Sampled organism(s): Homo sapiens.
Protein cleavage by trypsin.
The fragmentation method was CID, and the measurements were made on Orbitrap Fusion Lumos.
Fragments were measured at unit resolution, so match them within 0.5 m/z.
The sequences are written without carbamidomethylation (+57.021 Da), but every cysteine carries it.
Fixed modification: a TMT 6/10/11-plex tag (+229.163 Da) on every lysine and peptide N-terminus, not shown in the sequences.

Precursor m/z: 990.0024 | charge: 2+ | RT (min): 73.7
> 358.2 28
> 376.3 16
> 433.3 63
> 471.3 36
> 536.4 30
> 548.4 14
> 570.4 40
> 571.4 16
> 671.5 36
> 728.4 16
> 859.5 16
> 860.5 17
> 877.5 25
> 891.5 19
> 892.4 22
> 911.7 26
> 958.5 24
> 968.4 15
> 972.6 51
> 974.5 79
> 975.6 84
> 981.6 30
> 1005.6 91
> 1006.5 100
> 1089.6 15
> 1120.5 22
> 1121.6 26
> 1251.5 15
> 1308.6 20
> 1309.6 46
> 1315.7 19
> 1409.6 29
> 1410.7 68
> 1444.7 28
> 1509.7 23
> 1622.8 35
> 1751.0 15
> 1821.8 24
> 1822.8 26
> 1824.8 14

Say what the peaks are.
376.3 y(1); 536.4 y(2); 891.5 y(5); 1005.6 y(7); 1120.5 y(8); 1251.5 y(9); 1308.6 y(10); 1409.6 y(11); 358.2 b(1); 471.3 b(2); 570.4 b(3); 671.5 b(4); 728.4 b(5); 859.5 b(6); 974.5 b(7); 571.4 b(3) M+1

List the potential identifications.
QLVTGMDGGPEECK 0.99